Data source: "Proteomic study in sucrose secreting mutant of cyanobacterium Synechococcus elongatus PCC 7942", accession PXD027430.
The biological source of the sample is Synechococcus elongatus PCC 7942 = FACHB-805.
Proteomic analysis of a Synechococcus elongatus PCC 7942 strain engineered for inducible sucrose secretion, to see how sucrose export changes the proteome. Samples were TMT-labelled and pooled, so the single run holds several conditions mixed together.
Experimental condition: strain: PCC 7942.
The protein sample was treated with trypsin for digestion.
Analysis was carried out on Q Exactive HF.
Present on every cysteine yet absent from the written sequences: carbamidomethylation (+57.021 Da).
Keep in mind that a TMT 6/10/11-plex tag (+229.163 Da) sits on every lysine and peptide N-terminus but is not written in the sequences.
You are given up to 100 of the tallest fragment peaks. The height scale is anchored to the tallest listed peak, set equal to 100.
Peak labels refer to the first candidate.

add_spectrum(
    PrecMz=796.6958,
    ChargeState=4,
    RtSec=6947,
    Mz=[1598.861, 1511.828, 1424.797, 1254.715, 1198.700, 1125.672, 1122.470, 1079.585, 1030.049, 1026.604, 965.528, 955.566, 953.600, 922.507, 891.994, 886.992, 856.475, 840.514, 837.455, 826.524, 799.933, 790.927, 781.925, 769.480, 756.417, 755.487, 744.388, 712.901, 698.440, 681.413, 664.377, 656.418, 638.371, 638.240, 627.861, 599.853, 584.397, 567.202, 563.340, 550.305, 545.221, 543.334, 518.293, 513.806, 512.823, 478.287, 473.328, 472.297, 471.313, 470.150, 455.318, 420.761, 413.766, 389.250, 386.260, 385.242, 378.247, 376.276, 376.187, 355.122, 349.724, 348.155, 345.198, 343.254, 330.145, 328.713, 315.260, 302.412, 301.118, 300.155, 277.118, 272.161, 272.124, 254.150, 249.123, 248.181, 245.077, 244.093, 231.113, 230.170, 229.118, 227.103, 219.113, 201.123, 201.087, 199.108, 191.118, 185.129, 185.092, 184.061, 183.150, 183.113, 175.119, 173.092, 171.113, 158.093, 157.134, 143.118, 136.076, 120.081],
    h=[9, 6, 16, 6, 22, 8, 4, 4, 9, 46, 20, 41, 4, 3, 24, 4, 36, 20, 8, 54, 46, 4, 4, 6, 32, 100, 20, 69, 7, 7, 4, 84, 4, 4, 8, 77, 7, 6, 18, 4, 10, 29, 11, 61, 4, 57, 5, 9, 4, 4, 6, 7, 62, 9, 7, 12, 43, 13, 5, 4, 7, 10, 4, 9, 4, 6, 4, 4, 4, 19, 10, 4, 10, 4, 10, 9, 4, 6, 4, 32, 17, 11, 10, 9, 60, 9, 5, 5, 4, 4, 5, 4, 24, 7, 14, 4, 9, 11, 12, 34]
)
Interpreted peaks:
175.119	y1
389.250	y3
518.293	y4
744.388	y6
1198.700	y8
599.853	y8++
664.377	y9++
1424.797	y10
712.901	y10++
1511.828	y11
756.417	y11++
1598.861	y12
799.933	y12++
856.475	y13++
891.994	y14++
965.528	y15++
1030.049	y16++
1079.585	y17++
343.254	b1
472.297	b2
543.334	b3
656.418	b4
755.487	b5
826.524	b6
955.566	b7
1026.604	b8
1125.672	b9
1254.715	b10
158.093	y1-NH3
790.927	y12-H2O++
315.260	a1
143.118	int. VA-CO
157.134	int. AL-CO
171.113	int. VA
173.092	int. EA-CO
183.113	int. IS-H2O
185.092	int. SP
185.129	int. AL
191.118	int. FA-CO
199.108	int. PE-CO
201.087	int. EA
201.123	int. IS
219.113	int. FA
227.103	int. PE
229.118	int. VE
249.123	int. EF-CO
254.150	int. AIS-H2O
272.124	int. AEA
272.161	int. AIS
277.118	int. EF
300.155	int. VAE
330.145	int. EFA-H2O
348.155	int. EFA
376.187	int. VEF
455.318	int. PK
681.413	int. PEPK
120.081	imm. F
230.170	whole tag
Ranking:
1) IEALVAEAVEFAISSPEPKPEELTR - very strong
PTMs: only the fixed ones
Molecular formula: C138[13C]8H237N31[15N]2O45
Calculated mass: 3182.7480 Da
Precursor error: +1.9 ppm
Explained intensity: 71%
Protein match: Pyruvate dehydrogenase E1 component subunit alpha (pdhA, Q31LU5)
Protein positions: 312-336
Residues the ladder does not order: P18-K19, P20-E21, L23-T24